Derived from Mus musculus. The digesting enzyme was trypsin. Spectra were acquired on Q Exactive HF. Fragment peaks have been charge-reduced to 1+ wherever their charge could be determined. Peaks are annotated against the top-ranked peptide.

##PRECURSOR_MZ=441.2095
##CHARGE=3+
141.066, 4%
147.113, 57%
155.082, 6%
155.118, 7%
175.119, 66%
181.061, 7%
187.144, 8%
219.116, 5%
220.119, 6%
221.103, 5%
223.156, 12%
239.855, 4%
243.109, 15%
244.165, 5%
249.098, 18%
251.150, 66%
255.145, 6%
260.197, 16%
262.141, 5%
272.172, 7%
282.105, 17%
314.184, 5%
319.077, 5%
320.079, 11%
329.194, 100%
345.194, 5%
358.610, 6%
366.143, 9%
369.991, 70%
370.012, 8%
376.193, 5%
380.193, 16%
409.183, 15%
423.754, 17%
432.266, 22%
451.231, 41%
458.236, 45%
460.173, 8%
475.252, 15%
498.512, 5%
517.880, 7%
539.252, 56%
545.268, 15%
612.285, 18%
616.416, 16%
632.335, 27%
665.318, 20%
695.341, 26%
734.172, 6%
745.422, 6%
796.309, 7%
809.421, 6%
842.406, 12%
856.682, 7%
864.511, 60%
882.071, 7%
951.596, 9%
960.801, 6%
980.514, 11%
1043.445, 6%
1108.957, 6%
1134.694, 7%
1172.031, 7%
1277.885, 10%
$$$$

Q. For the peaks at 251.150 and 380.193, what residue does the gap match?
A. Here the gap is 129.043, a match for glutamate (E) with its residue mass of 129.043.

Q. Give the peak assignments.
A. y3 = 329.194 | b2 = 251.150 | y1 = 175.119 | y4 = 458.236 | b4 = 451.231 | b3 = 380.193 | y5 = 545.268 | a2 = 223.156 | y2 = 272.172 | y2-NH3 = 255.145

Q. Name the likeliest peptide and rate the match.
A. LHEAPDNSEGPR
Probability correct: 99%

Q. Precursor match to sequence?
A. Using the theoretical m/z of 441.2092, one obtains an error of +0.6 ppm.

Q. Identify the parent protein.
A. Microtubule cross-linking factor 2 (Mtcl2, E1U8D0), residues 690 to 701.